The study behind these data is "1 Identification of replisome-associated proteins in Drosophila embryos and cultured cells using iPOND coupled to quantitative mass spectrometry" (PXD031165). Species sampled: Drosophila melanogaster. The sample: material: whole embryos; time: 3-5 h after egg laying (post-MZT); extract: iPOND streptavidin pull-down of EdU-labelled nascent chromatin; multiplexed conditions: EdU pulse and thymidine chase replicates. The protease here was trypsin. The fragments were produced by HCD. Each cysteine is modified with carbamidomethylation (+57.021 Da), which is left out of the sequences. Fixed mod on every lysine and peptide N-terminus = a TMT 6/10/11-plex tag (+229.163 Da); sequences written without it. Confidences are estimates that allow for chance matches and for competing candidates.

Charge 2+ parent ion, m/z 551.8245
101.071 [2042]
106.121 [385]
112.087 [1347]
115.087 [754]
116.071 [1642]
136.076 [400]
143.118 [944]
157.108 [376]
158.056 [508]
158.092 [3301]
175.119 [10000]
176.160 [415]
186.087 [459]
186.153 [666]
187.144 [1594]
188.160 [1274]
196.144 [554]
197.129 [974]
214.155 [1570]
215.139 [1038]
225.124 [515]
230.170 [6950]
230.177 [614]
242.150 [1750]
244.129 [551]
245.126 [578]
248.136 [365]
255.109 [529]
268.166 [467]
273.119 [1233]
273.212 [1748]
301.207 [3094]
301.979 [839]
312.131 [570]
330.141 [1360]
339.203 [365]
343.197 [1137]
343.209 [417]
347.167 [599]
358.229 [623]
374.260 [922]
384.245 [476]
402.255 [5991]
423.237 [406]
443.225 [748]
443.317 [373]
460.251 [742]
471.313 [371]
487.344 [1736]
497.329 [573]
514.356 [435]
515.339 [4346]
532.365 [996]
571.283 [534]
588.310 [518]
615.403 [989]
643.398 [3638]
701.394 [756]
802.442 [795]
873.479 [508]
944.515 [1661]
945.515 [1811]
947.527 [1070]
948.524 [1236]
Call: ATIQIGDR [70%]; else ATIQLGDR [30%]
Interpreted peaks, assuming the first: 101.071: Q immonium; 112.087: R-NH3 immonium; 157.108: y(1)-H2O; 158.092: y(1)-NH3; 175.119: y(1); 187.144: TI-CO internal; 197.129: TI-H2O internal; 214.155: IQ-CO internal; 215.139: TI internal; 230.170: whole tag; 242.150: IQ internal; 273.119: y(2)-NH3; 273.212: a(1); 301.207: b(1); 330.141: y(3)-NH3; 343.197: TIQ internal; 347.167: y(3); 374.260: a(2); 384.245: b(2)-H2O; 402.255: b(2); 443.225: y(4)-NH3; 460.251: y(4); 487.344: a(3); 497.329: b(3)-H2O; 515.339: b(3); 571.283: y(5)-NH3; 588.310: y(5); 615.403: a(4); 643.398: b(4); 701.394: y(6); 802.442: y(7)